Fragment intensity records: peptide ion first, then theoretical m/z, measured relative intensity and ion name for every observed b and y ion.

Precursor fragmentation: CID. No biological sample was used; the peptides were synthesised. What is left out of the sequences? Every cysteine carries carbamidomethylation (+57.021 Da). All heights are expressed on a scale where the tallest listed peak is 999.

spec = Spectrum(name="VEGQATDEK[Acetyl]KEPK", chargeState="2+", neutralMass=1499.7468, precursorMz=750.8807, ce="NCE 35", mz=[636.825,1257.596,1016.526,1087.563,701.310,800.451,915.478,244.166,671.409,1272.643,1128.553,1000.458,373.208,501.303,608.314,229.118,414.198,485.235,544.285,677.828,830.353,286.140,508.767,629.302], intensity=[999,400,330,290,250,220,170,160,100,90,70,50,40,40,40,30,30,30,30,20,20,10,10,10], assignment=["y11^2","b11","y8","y9","b7","y6","y7","y2","y5","y11","b10","b9","y3","y4","y10^2","b2","b4","b5","y9^2","b12^2","b8","b3","y8^2","b11^2"])

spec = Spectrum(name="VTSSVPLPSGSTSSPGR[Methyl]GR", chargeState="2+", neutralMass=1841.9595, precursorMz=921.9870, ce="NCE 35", mz=[685.363,1369.718,580.294,1159.581,571.309,734.897,778.413,821.929,556.331,643.363,730.395,872.453,474.256,375.187,636.836,975.497,1611.834,459.741,806.420,1668.855,459.279,488.252,1012.531,1062.529,1272.666,868.477,1113.579,1200.611,1468.787,402.257,831.443,834.931,1287.643,1555.819,1642.851], intensity=[999,460,440,300,270,210,170,160,150,100,90,90,80,60,60,60,60,40,40,40,30,30,30,30,30,20,20,20,20,10,10,10,10,10,10], assignment=["y14^2","y14","y12^2","y12","b6","y15^2","y16^2","y17^2","y5","y6","y7","y18^2","b5","b4","y13^2","y10","b17","y9^2","b17^2","b18","y4","y10^2","b11","y11","y13","b9","b12","b13","y15","y3","y8","b18^2","b14","y16","y17"])

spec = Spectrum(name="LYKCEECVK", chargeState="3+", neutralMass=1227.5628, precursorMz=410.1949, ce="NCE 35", mz=[558.247,476.715,277.155,824.328,535.254], intensity=[999,659,40,40,20], assignment=["y8^2","y7^2","b2","y6","y4"])